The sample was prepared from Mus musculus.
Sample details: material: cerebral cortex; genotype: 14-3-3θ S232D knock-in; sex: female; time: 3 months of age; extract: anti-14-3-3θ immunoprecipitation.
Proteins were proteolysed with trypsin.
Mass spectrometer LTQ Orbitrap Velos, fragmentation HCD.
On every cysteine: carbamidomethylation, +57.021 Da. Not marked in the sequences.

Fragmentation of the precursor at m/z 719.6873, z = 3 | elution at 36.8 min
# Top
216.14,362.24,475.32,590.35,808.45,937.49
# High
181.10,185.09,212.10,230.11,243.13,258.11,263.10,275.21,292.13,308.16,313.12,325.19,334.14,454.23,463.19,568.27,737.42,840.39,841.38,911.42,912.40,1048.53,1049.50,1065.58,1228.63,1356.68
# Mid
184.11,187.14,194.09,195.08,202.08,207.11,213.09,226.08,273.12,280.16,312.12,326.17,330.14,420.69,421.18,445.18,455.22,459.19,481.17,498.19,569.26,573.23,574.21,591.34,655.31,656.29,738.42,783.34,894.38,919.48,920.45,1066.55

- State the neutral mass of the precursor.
  2156.040 Da, obtained as 3 × (m/z − 1.00728).

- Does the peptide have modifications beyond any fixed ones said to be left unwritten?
  No, nothing to report.

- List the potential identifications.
  QTIENSQGAYQEAFDISKK
Certainty: secure

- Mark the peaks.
  275.21 [y2], 362.24 [y3], 475.32 [y4], 590.35 [y5], 737.42 [y6], 808.45 [y7], 937.49 [y8], 1065.58 [y9], 1228.63 [y10], 1356.68 [y12], 230.11 [b2], 919.48 [y8-H2O], 1048.53 [y9-NH3], 212.10 [b2-H2O], 213.09 [b2-NH3], 325.19 [b3-H2O], 326.17 [b3-NH3], 454.23 [b4-H2O], 455.22 [b4-NH3], 568.27 [b5-H2O], 569.26 [b5-NH3], 655.31 [b6-H2O], 656.29 [b6-NH3], 840.39 [b8-H2O], 841.38 [b8-NH3], 911.42 [b9-H2O], 912.40 [b9-NH3], 202.08 [internal NS], 216.14 [internal SK], 243.13 [internal IE], 258.11 [internal QE], 263.10 [internal FD], 273.12 [internal SQG], 292.13 [internal YQ], 330.14 [internal NSQ], 334.14 [internal AFD], 459.19 [internal ENSQ], 463.19 [internal EAFD]

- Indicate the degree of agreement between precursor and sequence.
  By calculation the m/z is 719.6868, which means an error of +0.7 ppm.

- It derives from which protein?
  14-3-3 protein theta (Ywhaq, P68254), residues 140 to 158.

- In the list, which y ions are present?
  y2, y3, y4, y5, y6, y7, y8, y9, y10 and y12.